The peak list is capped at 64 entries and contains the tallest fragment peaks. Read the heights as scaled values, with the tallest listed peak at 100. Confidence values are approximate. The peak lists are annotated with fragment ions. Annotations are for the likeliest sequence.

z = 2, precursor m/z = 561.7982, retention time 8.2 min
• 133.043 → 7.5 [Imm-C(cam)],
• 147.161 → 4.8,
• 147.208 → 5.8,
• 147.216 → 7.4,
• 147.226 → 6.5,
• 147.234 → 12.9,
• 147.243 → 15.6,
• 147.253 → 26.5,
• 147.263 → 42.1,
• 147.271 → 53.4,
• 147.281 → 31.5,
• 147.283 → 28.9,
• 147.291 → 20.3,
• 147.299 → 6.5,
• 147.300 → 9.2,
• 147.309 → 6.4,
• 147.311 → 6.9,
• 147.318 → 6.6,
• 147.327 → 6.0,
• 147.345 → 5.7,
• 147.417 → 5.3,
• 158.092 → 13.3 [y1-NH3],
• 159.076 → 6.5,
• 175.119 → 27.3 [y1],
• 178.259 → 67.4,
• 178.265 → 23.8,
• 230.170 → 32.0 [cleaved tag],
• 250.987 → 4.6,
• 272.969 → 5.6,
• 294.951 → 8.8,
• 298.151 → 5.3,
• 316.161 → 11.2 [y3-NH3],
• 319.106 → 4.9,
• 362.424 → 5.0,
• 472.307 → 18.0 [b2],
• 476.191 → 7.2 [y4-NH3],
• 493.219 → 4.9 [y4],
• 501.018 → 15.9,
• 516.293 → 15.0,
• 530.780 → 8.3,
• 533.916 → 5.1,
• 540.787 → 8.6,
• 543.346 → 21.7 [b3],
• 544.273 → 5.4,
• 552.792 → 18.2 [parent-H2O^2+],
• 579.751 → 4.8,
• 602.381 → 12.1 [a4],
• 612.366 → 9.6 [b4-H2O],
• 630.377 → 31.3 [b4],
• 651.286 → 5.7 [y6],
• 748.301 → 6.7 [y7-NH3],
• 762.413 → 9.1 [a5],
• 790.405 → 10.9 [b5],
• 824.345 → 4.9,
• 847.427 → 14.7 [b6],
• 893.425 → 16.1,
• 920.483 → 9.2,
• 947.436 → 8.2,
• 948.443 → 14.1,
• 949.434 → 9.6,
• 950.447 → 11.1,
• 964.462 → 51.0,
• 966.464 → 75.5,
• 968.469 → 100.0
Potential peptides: {"K[+229.1629]NASC[+57.0215]GTR": "65%", "[+229.1629]-KNASC[+57.0215]GTR": "15%", "another sequence or form": "20%"}
Observed mass: 1121.582 Da

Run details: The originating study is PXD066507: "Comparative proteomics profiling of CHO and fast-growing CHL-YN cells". Organism(s): Cricetulus griseus. The sample: tmt channels: CHO-K1-IgG cells, CHL-YN-IgG cells, lung tissue (triplicates); fraction: 24. Enzyme used for proteolysis: trypsin. Instrument = Orbitrap Fusion Lumos; fragmentation = HCD.